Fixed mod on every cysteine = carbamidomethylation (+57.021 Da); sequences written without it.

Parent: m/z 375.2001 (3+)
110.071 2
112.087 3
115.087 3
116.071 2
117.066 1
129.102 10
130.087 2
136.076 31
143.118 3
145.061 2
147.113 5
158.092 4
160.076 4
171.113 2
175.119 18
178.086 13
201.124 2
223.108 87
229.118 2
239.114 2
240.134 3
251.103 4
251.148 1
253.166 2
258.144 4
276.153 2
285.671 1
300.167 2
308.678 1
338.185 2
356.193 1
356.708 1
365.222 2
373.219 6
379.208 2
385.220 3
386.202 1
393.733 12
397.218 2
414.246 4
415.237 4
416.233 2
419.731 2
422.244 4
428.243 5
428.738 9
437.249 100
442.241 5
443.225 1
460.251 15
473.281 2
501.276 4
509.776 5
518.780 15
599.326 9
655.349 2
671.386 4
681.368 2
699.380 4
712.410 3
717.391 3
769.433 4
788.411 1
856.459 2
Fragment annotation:
- R-NH3 immonium, 112.087
- int(SG-CO), 117.066
- Y immonium, 136.076
- int(GL-CO), 143.118
- int(SG), 145.061
- y1-NH3, 158.092
- int(GL), 171.113
- y1, 175.119
- a2, 223.108
- int(SGL-H2O), 240.134
- b2, 251.103
- int(SGL), 258.144
- y5-NH3(2+), 300.167
- y5(2+), 308.678
- y3-NH3, 356.193
- y6-NH3(2+), 356.708
- y6(2+), 365.222
- y3, 373.219
- y7-NH3(2+), 385.220
- y7(2+), 393.733
- int(SGLR), 414.246
- y8-H2O(2+), 428.243
- y8-NH3(2+), 428.738
- y8(2+), 437.249
- y4-H2O, 442.241
- y4-NH3, 443.225
- y4, 460.251
- y9-H2O(2+), 509.776
- y9(2+), 518.780
- y5-NH3, 599.326
- y6-NH3, 712.410
- y7-NH3, 769.433
- y8-NH3, 856.459
Candidate: SYSGLRSPTR
Certainty: high
Not ruled out: none close
Modifications: none; Error: +0.3 ppm; Bonds covered: 8 of 9

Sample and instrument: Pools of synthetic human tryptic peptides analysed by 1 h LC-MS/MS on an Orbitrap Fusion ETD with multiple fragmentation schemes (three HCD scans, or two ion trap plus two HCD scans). The sample: run type: standard. The data were collected using HCD fragmentation. The peptides are synthetic standards.